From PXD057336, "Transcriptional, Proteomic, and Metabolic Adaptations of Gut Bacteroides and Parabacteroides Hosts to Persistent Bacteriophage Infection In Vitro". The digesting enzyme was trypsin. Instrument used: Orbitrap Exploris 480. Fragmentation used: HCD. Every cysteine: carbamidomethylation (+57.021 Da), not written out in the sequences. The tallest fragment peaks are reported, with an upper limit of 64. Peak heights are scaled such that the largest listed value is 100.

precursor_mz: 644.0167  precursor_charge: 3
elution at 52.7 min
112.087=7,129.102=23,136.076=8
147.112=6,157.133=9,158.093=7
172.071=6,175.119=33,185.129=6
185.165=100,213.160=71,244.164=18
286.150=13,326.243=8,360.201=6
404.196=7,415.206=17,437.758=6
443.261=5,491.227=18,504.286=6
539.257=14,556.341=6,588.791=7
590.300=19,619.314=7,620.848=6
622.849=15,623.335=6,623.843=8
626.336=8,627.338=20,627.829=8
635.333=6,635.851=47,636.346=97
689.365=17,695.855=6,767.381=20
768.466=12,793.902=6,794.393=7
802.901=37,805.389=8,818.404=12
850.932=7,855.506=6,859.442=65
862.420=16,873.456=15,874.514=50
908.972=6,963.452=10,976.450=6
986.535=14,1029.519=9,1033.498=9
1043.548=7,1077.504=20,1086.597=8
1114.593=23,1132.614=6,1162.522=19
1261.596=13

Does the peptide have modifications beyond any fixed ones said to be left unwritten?
The answer is no.

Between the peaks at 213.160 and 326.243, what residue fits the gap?
Taking the difference yields 113.083, in agreement with leucine or isoleucine (L/I), residue mass 113.084.

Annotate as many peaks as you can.
185.165 -> a2; 213.160 -> b2; 859.442 -> y16^2; 802.901 -> y15^2; 129.102 -> y1-18; 767.381 -> y14^2; 590.300 -> y5; 244.164 -> y2; 491.227 -> y4; 689.365 -> y6; 1261.596 -> y11; 818.404 -> y7; 1033.498 -> y9; 157.133 -> internal IA-28; 326.243 -> b3; 404.196 -> y3; 794.393 -> y15-17^2; 850.932 -> y16-17^2; 908.972 -> y17^2; 185.129 -> internal IA; 793.902 -> y15-18^2; 147.112 -> y1

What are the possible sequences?
IVIAGSKVESQEVVSCPK [99%]
Likely interfering peptide: NGSRPTFLLGAR, 2+, precursor 644.86. Ions: 172.071 -> b2; 175.119 -> y1; 415.206 -> b4; 873.456 -> b8; 874.514 -> y8; 986.535 -> b9; 1114.593 -> b11